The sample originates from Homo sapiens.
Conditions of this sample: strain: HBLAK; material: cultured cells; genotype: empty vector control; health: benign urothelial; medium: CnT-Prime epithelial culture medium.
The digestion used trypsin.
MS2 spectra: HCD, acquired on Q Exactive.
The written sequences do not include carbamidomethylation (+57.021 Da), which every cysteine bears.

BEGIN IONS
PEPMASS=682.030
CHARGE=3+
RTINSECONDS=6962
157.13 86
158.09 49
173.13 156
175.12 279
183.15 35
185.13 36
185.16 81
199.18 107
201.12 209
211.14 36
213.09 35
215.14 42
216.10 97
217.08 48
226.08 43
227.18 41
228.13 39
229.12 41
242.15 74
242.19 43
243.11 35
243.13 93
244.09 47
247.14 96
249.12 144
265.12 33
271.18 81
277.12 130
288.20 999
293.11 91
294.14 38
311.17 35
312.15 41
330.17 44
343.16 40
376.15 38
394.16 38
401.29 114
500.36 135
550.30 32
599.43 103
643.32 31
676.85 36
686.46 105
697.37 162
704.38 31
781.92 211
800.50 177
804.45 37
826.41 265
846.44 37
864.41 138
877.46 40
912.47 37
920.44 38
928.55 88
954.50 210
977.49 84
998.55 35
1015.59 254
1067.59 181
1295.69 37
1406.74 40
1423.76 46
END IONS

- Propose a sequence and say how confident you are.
  * KYETVQDILKEFFDLR: confident, 99%

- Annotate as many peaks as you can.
  y1-NH3: 158.09
internal TV-CO: 173.13
y1: 175.12
internal IL-CO: 199.18
internal TV: 201.12
internal QD-CO: 216.10
internal IL: 227.18
internal VQ: 228.13
internal DI: 229.12
internal LK: 242.19
internal QD: 244.09
internal EF-CO: 249.12
internal YE-CO: 265.12
y2-NH3: 271.18
internal EF: 277.12
y2: 288.20
internal YE: 293.11
b5++: 311.17
internal ETV-H2O: 312.15
internal ETV: 330.17
internal VQD: 343.16
internal YET-H2O: 376.15
internal YET: 394.16
y4: 550.30
y5: 697.37
y6: 826.41
b7: 864.41
y7: 954.50
b8: 977.49
y8: 1067.59
y10: 1295.69
y11-NH3: 1406.74
y11: 1423.76